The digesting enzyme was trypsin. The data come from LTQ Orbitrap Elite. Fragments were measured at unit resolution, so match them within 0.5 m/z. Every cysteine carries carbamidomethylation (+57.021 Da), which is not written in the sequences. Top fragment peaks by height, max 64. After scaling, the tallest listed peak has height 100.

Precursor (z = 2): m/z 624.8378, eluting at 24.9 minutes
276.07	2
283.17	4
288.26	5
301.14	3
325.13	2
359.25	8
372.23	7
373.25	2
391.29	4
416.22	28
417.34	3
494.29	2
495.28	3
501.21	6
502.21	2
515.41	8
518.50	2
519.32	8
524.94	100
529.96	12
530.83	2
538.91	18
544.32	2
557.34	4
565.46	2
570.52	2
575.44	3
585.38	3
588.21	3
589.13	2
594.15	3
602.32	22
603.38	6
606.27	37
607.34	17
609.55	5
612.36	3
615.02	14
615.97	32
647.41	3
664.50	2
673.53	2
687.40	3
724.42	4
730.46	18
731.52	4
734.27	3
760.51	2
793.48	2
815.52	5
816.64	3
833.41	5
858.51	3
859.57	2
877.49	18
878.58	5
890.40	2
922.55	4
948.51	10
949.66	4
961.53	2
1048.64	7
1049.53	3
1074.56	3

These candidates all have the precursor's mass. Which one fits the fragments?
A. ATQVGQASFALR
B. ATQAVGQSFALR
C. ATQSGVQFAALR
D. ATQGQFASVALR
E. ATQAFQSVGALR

Choice E (ATQAFQSVGALR). Matched b and y fragment ions: 11 for A, 11 for B, 10 for C, 10 for D and 19 for E.

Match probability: 0.99
Ion assignments: 283.17 [b3-H2O] | 288.26 [y2] | 301.14 [b3] | 359.25 [y3] | 372.23 [b4] | 373.25 [b4+i] | 416.22 [y4] | 417.34 [y4+i] | 501.21 [b5-H2O] | 515.41 [y5] | 519.32 [b5] | 529.96 [y10-H2O(2+)] | 538.91 [y10(2+)] | 585.38 [y6-NH3] | 602.32 [y6] | 603.38 [y6+i] | 615.97 [p-H2O(2+)] | 647.41 [b6] | 730.46 [y7] | 731.52 [y7+i] | 734.27 [b7] | 833.41 [b8] | 877.49 [y8] | 878.58 [y8+i] | 890.40 [b9] | 948.51 [y9] | 949.66 [y9+i] | 961.53 [b10] | 1074.56 [b11]